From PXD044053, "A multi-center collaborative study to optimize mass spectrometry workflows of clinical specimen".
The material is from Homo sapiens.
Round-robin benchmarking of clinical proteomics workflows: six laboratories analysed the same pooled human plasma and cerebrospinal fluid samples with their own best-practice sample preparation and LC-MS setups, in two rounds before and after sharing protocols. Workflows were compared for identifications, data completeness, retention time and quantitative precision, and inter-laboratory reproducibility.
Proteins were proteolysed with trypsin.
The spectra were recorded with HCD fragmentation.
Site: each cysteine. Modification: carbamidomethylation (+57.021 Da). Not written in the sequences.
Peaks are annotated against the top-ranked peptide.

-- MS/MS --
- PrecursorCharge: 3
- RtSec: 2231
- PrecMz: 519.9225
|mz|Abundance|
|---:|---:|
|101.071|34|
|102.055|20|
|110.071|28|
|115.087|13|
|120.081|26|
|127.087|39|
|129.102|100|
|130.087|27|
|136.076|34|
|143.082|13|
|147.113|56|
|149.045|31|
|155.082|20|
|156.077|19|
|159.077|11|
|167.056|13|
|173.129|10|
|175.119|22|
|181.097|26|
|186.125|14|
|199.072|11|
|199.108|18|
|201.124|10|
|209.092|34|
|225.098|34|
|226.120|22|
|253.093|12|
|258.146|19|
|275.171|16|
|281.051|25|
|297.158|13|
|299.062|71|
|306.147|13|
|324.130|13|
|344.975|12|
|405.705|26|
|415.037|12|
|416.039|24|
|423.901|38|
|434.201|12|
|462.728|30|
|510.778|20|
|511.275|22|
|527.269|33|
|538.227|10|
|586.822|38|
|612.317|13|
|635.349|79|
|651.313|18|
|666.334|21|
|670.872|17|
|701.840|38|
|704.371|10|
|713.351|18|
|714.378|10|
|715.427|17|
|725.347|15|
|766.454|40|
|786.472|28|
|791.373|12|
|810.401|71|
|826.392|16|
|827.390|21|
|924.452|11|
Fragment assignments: Imm-Q (101.07), a1 (102.06), Imm-H (110.07), y1 (175.12), a2 (199.11), b2-H2O (209.09), int(PAG) (226.12), int(PAQ) (297.16), b3-H2O (306.15), y7++ (405.71), b5-H2O (434.20), y5 (527.27), y13++ (666.33), y6 (713.35), y7 (810.40)
Best hit: EPPAGPAQPWGGTHR
ID confidence: 90%
Modified residues: none
Chemical formula: C69H100N22O20
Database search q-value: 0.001
Source protein: Follistatin-related protein 4 (FSTL4, Q6MZW2)
Species: Homo sapiens
Measured neutral mass: 1556.746 Da